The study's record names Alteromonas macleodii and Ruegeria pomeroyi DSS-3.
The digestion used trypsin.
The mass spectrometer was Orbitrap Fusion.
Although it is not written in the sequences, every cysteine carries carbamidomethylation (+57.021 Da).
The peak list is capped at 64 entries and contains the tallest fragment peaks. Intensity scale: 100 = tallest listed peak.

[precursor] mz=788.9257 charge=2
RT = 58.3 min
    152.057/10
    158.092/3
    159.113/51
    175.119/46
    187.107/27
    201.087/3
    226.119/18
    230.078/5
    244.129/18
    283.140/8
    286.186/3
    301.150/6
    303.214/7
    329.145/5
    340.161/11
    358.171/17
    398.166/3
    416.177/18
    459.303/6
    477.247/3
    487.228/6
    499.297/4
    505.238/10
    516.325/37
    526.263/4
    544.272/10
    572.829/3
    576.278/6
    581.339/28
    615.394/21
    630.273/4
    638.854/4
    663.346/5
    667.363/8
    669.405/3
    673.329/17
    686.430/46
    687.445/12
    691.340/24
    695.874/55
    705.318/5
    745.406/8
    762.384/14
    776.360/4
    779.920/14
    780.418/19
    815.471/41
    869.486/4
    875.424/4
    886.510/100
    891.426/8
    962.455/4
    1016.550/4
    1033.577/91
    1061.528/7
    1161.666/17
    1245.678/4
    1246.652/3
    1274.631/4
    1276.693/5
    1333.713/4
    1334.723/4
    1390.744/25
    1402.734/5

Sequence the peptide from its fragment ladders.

The precursor at m/z 788.9257, charge 2+, has a neutral mass of 1575.837 Da.

y ladder as read from the C-terminus, with water plus a proton (19.018) as the base:
y1 175.119: +156.101 = R
y2 303.214: +128.095 = K
y 459.303: +156.089 = possibly R, or G + V
y 516.325: +57.022 = G
y 615.394: +99.069 = V
y 686.430: +71.036 = A
y 815.471: +129.041 = E
y 886.510: +71.039 = A
y 1033.577: +147.067 = F
y 1161.666: +128.089 = K
y 1276.693: +115.027 = D
y 1333.713: +57.020 = G
y 1390.744: +57.031 = G
From the last y ion up to MH+: 186.10 = possibly S + V

b series, read from the N-terminus, beginning at a proton (1.007):
b2 187.107: +186.100 = possibly S + V
b3 244.129: +57.022 = G
b4 301.150: +57.021 = G
b5 416.177: +115.027 = D
b6 544.272: +128.095 = K
b7 691.340: +147.068 = F
b8 762.384: +71.044 = A
b9 891.426: +129.042 = E
b10 962.455: +71.029 = A
b11 1061.528: +99.073 = V
b 1274.631: +213.103 = possibly G + R, or N + V
b 1402.734: +128.103 = K
Remainder from the last b ion to MH+ minus water: 156.10 = R

These steps get as far as (186.100 Da)GGDKFAEAVG(156.089 Da)KR, leaving the gaps open.

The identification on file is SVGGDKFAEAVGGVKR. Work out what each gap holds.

The gap of 186.100 is SV, calculated 186.100.
The gap of 156.089 is GV, calculated 156.090.
Calculated mass 1575.837 Da; observed 1575.837 Da.

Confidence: 99%
Peak annotations:
- 175.12: y1
- 303.21: y2
- 459.30: y4
- 516.33: y5
- 615.39: y6
- 686.43: y7
- 815.47: y8
- 886.51: y9
- 1033.58: y10
- 1161.67: y11
- 581.34: y11^2
- 1276.69: y12
- 638.85: y12^2
- 1333.71: y13
- 667.36: y13^2
- 1390.74: y14
- 695.87: y14^2
- 745.41: y15^2
- 187.11: b2
- 244.13: b3
- 301.15: b4
- 416.18: b5
- 544.27: b6
- 691.34: b7
- 762.38: b8
- 891.43: b9
- 962.46: b10
- 1061.53: b11
- 1274.63: b14
- 1402.73: b15
- 158.09: y1-17
- 286.19: y2-17
- 499.30: y5-17
- 669.41: y7-17
- 869.49: y9-17
- 1016.55: y10-17
- 572.83: y11-17^2
- 226.12: b3-18
- 283.14: b4-18
- 398.17: b5-18
- 526.26: b6-18
- 673.33: b7-18
- 159.11: a2
- 663.35: a7
- 779.92: precursor-18^2
- 780.42: precursor-17^2
- 201.09: internal AE
- 230.08: internal GGD
- 329.15: internal VGGD
- 358.17: internal GGDK
- 1334.72: y13 isotope